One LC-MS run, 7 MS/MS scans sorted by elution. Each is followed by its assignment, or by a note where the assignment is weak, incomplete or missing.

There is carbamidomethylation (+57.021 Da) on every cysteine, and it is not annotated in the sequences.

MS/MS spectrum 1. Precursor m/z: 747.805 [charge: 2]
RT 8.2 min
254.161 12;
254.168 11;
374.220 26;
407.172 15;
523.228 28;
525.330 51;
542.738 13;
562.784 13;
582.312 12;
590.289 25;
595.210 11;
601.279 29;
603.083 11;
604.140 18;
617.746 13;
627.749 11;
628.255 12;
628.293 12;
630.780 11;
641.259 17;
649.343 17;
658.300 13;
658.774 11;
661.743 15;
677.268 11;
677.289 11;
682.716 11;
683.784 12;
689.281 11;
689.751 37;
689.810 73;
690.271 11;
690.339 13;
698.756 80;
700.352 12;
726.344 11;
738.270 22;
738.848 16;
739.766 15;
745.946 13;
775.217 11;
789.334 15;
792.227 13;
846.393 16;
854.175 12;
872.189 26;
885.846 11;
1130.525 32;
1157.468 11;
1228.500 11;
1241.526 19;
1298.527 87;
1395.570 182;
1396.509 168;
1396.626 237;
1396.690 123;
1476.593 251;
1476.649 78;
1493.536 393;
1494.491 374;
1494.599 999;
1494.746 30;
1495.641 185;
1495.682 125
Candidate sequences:
- EHAS(ph)GSGAQSEAAGR | 0.55
- EHASGS(ph)GAQSEAAGR | 0.30
- EHASGSGAQS(ph)EAAGR | 0.05
From protein: Nuclear mitotic apparatus protein 1 (NUMA1, Q14980)
Marked peaks, taking the likeliest candidate: y4 = 374.22 | b4-98 = 407.17 | y6 = 590.29 | y9 = 846.39 | y13-98 = 1130.53 | y12 = 1157.47 | y13 = 1228.50 | precursor = 1494.60

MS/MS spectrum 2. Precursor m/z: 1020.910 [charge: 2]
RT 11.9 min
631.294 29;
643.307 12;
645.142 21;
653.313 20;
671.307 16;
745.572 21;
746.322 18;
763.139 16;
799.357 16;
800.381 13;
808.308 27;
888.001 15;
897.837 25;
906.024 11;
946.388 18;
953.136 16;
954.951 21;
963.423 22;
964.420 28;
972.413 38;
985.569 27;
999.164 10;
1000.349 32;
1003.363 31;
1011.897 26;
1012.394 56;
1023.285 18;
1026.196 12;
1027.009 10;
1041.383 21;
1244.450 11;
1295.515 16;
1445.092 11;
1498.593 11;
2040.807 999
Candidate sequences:
- EVAENQQNQS(ph)SDPEEEK | 0.45
- EVAENQQNQSS(ph)DPEEEK | 0.40
From protein: Band 4.1-like protein 2 (EPB41L2, O43491)
Marked peaks, taking the likeliest candidate: y5 = 631.29 | a6 = 643.31 | b6 = 671.31 | y6 = 746.32 | b7 = 799.36 | y15-18(2+) = 897.84 | y8 = 1000.35 | precursor-18(2+) = 1011.90 | precursor-17(2+) = 1012.39 | b11 = 1295.52 | y12 = 1498.59 | precursor = 2040.81

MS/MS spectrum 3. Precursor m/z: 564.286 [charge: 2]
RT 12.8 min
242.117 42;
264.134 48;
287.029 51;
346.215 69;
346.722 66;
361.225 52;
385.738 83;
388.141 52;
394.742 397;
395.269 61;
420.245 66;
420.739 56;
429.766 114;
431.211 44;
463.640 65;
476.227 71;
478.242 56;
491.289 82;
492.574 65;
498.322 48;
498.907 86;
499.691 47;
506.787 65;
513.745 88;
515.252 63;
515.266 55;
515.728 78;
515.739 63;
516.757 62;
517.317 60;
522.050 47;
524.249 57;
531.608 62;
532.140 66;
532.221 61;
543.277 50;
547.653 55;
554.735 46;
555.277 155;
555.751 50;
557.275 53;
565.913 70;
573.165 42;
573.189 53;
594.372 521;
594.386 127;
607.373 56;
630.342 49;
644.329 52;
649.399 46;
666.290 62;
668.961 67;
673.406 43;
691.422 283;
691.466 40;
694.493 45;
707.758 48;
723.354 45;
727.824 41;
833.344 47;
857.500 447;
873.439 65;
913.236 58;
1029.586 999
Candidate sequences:
- TAS(ph)PPPPPKR | 0.90
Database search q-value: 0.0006
From protein: Serine/arginine repetitive matrix protein 1 (SRRM1, Q8IYB3)
Stretches of unproven order: T1-A2, P6-R10
Marked peaks: b3-98 = 242.12 | y6(2+) = 346.22 | y7(2+) = 394.74 | y8(2+) = 478.24 | precursor-18(2+) = 555.28 | y5 = 594.37 | y6 = 691.42 | y8-98 = 857.50

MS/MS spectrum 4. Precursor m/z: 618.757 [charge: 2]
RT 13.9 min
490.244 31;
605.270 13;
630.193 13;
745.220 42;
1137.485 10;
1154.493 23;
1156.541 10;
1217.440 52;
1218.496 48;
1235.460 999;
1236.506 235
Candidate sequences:
- EEFY(ph)REQR | 0.60
Marked peaks: precursor = 1236.51

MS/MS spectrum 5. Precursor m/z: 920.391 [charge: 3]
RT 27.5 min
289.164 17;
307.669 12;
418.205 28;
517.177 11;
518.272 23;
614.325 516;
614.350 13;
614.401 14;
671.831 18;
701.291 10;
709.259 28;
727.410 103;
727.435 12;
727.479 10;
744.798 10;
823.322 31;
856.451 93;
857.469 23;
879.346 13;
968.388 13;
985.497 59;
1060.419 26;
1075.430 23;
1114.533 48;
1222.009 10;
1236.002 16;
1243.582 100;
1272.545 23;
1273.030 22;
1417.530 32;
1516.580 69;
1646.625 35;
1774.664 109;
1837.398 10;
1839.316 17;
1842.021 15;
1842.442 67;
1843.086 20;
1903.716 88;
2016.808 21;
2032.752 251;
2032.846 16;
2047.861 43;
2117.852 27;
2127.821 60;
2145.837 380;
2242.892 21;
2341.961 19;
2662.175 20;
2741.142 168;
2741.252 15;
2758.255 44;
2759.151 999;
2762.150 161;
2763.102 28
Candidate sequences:
- SQTTTERDS(ph)DTDVEEEELPVENR | 0.40
- SQTT(ph)TERDSDTDVEEEELPVENR | 0.20
- SQTTT(ph)ERDSDTDVEEEELPVENR | 0.20
- SQTTTERDSDT(ph)DVEEEELPVENR | 0.10
From protein: Mediator of DNA damage checkpoint protein 1 (MDC1, Q14676)
Marked peaks, taking the likeliest candidate: y2 = 289.16 | y5(2+) = 307.67 | y3 = 418.21 | internal EEEE = 517.18 | y5 = 614.33 | y11(2+) = 671.83 | b12(2+) = 709.26 | y6 = 727.41 | b14(2+) = 823.32 | y7 = 856.45 | y8 = 985.50 | y9 = 1114.53 | y20(2+) = 1222.01 | b21(2+) = 1236.00 | y10 = 1243.58 | y21(2+) = 1272.55 | b12 = 1417.53 | b13 = 1516.58 | b15 = 1774.66 | b16 = 1903.72 | b17 = 2032.75 | b18-98 = 2047.86 | a18 = 2117.85 | b18-18 = 2127.82 | b18 = 2145.84 | b19 = 2242.89 | b20 = 2341.96 | precursor = 2759.15

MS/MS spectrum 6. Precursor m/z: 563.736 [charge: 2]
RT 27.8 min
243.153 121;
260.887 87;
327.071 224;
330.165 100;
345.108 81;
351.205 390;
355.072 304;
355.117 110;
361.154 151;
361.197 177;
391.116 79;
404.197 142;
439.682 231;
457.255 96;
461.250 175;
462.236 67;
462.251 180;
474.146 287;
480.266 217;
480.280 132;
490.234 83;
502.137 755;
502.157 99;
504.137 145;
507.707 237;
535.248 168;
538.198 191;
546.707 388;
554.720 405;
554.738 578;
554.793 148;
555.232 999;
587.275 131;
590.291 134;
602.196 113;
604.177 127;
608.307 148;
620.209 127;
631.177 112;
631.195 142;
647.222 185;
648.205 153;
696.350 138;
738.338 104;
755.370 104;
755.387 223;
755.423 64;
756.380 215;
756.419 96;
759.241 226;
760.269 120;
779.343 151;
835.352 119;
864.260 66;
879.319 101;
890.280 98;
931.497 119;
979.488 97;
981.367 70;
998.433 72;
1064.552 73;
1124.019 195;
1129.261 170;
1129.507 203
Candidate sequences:
- QY(ph)FEQFGK | 0.99
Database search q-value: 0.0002
Stretches of unproven order: Q1-Y2, F6-K8
Marked peaks: y3 = 351.21 | b2-17 = 355.07 | y4-18 = 461.25 | y4-17 = 462.24 | b3-17 = 502.14 | precursor-18(2+) = 554.72 | y5-18 = 590.29 | y5 = 608.31 | a4 = 620.21 | b4-17 = 631.18 | b4 = 648.21 | y6-17 = 738.34 | y6 = 755.37 | b5-17 = 759.24 | y7-17 = 981.37

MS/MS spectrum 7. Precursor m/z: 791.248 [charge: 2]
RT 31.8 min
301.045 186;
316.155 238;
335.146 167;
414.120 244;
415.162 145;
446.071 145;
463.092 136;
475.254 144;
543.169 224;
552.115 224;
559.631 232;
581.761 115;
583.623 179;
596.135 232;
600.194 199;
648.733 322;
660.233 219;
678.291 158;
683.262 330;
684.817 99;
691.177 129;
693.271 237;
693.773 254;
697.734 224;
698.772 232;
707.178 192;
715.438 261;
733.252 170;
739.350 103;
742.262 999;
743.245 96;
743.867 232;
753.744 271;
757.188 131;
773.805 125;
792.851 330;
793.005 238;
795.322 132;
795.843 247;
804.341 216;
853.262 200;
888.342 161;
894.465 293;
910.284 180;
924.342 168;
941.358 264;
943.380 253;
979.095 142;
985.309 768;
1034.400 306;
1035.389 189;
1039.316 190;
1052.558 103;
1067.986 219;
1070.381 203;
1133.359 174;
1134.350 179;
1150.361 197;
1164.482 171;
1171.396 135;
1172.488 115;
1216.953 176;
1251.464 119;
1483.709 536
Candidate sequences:
- STYFS(ph)DEEELS(ph)D | 0.55
- S(ph)TYFSDEEELS(ph)D | 0.30
- ST(ph)YFSDEEELS(ph)D | 0.10
From protein: Zinc finger CCHC-type and RNA-binding motif-containing protein 1 (ZCRB1, Q8TBF4)
Marked peaks, taking the likeliest candidate: y2 = 301.05 | y3-98 = 316.16 | y3 = 414.12 | y4 = 543.17 | b6-98 = 683.26 | precursor-98(2+) = 742.26 | b7 = 910.28 | b8-98 = 941.36 | y8-98 = 985.31 | b8 = 1039.32 | b9-98 = 1070.38 | b9-18 = 1150.36

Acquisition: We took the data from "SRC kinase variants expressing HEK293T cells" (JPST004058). Organism of origin: Homo sapiens. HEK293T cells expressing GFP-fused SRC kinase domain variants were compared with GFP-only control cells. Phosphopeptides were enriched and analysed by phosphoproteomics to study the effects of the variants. Sample details: strain: HEK293T; material: cell lysate; extract: TiO2 phosphopeptide enrichment. Proteolytic enzyme: trypsin.